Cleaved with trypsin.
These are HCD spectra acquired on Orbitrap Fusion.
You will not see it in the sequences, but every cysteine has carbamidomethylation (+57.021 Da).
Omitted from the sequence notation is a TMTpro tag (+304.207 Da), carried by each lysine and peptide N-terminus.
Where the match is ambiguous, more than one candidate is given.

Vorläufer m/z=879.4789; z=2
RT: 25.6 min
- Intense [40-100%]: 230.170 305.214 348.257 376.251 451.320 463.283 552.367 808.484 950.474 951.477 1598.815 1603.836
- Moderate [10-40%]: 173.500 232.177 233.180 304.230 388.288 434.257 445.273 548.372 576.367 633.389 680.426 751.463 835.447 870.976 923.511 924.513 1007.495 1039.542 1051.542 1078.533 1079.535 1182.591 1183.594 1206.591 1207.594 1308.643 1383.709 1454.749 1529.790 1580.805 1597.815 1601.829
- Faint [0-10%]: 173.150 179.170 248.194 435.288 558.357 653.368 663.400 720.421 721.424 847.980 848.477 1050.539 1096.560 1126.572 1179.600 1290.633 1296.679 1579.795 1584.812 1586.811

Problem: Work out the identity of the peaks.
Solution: 451.320: y1, 552.367: y2, 680.426: y3, 751.463: y4, 808.484: y5, 923.511: y6, 1182.591: y9, 376.251: b1, 463.283: b2, 576.367: b3, 633.389: b4, 720.421: b5, 835.447: b6, 950.474: b7, 1007.495: b8, 1078.533: b9, 1206.591: b10, 663.400: y3-NH3, 445.273: b2-H2O, 558.357: b3-H2O, 348.257: a1, 435.288: a2, 548.372: a3, 1050.539: a9, 305.214: cleaved tag, 924.513: y6 isotope

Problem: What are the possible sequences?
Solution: ASLGSDDGAQTK - 99%

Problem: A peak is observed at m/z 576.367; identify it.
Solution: m/z 576.367 is b3: the first 3 residues (ASL), charge 1+.

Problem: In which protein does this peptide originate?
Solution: Adenylate cyclase type 9 (Adcy9, M0R5U4), residues 1311 to 1322.

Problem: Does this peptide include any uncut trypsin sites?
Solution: Missed sites: 0.